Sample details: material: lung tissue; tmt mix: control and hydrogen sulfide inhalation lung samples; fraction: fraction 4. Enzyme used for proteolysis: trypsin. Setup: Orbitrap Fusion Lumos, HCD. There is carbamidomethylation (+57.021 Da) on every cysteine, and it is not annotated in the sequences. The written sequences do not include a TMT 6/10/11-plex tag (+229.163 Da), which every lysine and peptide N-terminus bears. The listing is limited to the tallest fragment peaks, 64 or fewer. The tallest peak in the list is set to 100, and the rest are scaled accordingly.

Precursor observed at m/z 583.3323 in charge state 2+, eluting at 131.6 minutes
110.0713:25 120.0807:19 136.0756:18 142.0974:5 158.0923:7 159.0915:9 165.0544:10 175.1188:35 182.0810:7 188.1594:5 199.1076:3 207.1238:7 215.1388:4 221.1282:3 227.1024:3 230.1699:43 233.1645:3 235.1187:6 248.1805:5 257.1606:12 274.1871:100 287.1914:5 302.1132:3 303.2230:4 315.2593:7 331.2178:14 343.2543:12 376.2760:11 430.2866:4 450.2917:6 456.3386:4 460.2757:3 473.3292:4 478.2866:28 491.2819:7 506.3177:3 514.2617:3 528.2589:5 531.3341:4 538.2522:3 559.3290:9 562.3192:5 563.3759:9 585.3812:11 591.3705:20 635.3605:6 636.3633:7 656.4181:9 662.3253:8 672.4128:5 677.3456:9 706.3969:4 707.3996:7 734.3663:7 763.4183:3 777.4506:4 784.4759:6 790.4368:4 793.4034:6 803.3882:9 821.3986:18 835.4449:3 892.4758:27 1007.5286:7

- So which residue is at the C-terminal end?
  That is arginine (R).

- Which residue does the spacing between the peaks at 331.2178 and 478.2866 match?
  The gap comes to 147.0688. The residue that fits is phenylalanine (F), residue mass 147.0684.

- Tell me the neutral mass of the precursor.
  The expression (m/z − 1.00728) × 2 evaluates to 1164.650 Da.

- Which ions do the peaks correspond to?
  120.0807 Imm-F, 158.0923 y1-NH3, 159.0915 Imm-W, 175.1188 y1, 230.1699 whole tag, 257.1606 y2-NH3, 274.1871 y2, 302.1132 int(WD), 303.2230 a1, 331.2178 b1, 450.2917 a2, 460.2757 b2-H2O, 478.2866 b2, 514.2617 int(IWDV), 563.3759 a3, 591.3705 b3, 777.4506 b4, 835.4449 y6, 892.4758 b5

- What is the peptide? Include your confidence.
  1. TFIWDVR, probability 99%

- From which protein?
  CUB domain containing protein 1 (CDCP1, A0A8D1U2A0), residues 125 to 131; it is shared, with other genes numbering 9.

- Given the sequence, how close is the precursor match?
  Since the calculated m/z is 583.3320, the error works out to +0.5 ppm.

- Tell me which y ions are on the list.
  y1, y2 and y6.

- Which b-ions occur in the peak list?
  b1, b2, b3, b4 and b5.